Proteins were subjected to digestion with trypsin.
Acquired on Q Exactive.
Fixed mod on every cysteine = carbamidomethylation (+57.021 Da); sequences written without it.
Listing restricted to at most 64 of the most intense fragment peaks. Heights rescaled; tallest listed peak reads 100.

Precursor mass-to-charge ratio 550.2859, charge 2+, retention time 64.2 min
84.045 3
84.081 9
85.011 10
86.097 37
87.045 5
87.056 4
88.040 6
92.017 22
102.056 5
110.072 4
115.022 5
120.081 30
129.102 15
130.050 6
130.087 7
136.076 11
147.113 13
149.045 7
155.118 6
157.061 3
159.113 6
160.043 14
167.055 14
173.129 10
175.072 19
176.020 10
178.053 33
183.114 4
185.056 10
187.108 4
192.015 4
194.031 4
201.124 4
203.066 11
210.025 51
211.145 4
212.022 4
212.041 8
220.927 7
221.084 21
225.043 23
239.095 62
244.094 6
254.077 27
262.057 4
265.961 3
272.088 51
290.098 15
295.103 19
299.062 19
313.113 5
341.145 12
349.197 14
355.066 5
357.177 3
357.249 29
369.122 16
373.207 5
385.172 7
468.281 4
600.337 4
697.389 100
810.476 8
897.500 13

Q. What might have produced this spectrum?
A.
* DSSLPNEPLK (0.99)

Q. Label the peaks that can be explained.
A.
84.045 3 immonium E-H2O
84.081 9 immonium K-NH3
85.011 10 ?
86.097 37 immonium L/I
87.045 5 ?
87.056 4 immonium N
88.040 6 a1+
92.017 22 ?
102.056 5 immonium E
110.072 4 ?
115.022 5 ?
120.081 30 ?
129.102 15 y1-H2O+
130.050 6 ?
130.087 7 y1-NH3+
136.076 11 ?
147.113 13 y1+
149.045 7 ?
155.118 6 ?
157.061 3 ?
159.113 6 ?
160.043 14 ?
167.055 14 ?
173.129 10 ?
175.072 19 a2+
176.020 10 ?
178.053 33 ?
183.114 4 ?
185.056 10 b2-H2O+
187.108 4 ?
192.015 4 ?
194.031 4 ?
201.124 4 ?
203.066 11 b2+
210.025 51 ?
211.145 4 ?
212.022 4 ?
212.041 8 ?
220.927 7 ?
221.084 21 ?
225.043 23 ?
239.095 62 ?
244.094 6 ?
254.077 27 ?
262.057 4 ?
265.961 3 ?
272.088 51 b3-H2O+
290.098 15 b3+
295.103 19 ?
299.062 19 ?
313.113 5 ?
341.145 12 int(PNE)
349.197 14 y6++
355.066 5 ?
357.177 3 ?
357.249 29 y3+
369.122 16 ?
373.207 5 ?
385.172 7 b4-H2O+
468.281 4 y4-H2O+
600.337 4 y5+
697.389 100 y6+
810.476 8 y7+
897.500 13 y8+

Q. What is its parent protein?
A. Cyclin-T (CycT, O96433), residues 915 to 924; it is shared, with other genes numbering 1.

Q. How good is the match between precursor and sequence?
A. The calculated m/z equals 550.2851; accordingly, the error equals +1.4 ppm.

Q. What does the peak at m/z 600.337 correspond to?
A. The peak at m/z 600.337 is assigned to y5+, which represents the last 5 residues (NEPLK), charge 1+.